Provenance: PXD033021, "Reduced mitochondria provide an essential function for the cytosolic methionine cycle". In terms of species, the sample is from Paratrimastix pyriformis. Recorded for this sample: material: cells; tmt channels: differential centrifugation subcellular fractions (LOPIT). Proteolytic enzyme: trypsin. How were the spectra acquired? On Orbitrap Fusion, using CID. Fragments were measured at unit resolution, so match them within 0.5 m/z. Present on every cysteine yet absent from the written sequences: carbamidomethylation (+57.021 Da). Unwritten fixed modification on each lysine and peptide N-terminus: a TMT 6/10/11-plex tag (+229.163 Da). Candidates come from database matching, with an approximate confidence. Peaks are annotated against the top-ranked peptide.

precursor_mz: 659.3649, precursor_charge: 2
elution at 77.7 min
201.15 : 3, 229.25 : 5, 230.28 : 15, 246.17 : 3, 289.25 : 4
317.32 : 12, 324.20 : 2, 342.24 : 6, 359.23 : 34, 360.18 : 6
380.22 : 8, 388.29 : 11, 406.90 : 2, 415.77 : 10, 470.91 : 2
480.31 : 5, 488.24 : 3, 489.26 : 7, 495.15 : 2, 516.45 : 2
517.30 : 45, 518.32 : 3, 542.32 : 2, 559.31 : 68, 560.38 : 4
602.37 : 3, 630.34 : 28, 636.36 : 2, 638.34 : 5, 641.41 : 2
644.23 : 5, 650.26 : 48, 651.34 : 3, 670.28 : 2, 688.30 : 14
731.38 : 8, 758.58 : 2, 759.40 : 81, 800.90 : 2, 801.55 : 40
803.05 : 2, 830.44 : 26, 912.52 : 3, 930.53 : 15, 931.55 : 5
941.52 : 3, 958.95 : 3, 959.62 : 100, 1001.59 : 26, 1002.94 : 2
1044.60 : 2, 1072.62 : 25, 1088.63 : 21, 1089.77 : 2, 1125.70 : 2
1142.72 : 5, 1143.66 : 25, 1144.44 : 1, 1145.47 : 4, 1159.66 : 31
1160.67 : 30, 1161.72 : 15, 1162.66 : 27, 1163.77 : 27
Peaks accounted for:
246.17 y2
359.23 y3
488.24 y4
559.31 y5
688.30 y6
801.55 y7
930.53 y8
1001.59 y9
317.32 b1
388.29 b2
517.30 b3
630.34 b4
759.40 b5
830.44 b6
959.62 b7
1072.62 b8
1143.66 b9
229.25 y2-NH3
342.24 y3-NH3
912.52 y8-H2O
941.52 b7-H2O
289.25 a1
489.26 a3
602.37 a4
731.38 a5
650.26 precursor-H2O++
360.18 y3 isotope
518.32 b3 isotope
560.38 y5 isotope
Interpretation: SAELEAEIAR
Match probability: 99%
Modifications: only the fixed ones
Molecular formula: C53[13C]4H97N14[15N]O20
Calculated monoisotopic mass: 1316.7139 Da
Matched intensity: 72%
Protein: RhoGEF domain (PAPYR_6273, A0ABQ8UHZ3)
Protein positions: 226-235
Protein's organism: Paratrimastix pyriformis
Residues the ladder does not order: none